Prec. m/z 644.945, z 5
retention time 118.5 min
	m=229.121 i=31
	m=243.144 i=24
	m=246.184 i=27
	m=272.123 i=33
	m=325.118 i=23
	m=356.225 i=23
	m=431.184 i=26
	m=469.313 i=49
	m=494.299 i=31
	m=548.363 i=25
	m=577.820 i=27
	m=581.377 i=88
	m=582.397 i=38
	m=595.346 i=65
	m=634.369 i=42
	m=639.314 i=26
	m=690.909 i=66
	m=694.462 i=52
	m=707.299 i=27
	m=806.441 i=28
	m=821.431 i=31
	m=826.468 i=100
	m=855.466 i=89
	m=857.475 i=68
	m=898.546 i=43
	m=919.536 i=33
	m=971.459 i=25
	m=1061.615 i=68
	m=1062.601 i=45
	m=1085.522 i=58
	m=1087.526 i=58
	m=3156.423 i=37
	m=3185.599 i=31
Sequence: KNIILEEGKEILVGDVGQTVDDPYTTFVK
P(correct): 0.90
Runners-up: none close
PTMs: none | Chemical formula: C145H234N34O48 | Calculated mass: 3219.6915 Da | Explained intensity: 47% | Bonds covered: 13 of 28 | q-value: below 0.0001 | Taxon: Mus musculus
Marked peaks:
| m/z | ion |
|---|---|
| 243.144 | b2 |
| 246.184 | y2 |
| 272.123 | int(VGD) |
| 356.225 | b3 |
| 469.313 | b4 |
| 494.299 | y4 |
| 577.820 | b10^2 |
| 582.397 | b5 |
| 595.346 | y5 |
| 634.369 | b11^2 |
| 690.909 | b12^2 |
| 826.468 | b15^2 |
| 855.466 | y7 |
| 1085.522 | y9 |

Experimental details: The sample was taken from Mus musculus. The peptides come from proteins digested with trypsin. Note that the data were acquired on Orbitrap Exploris 480 with HCD fragmentation.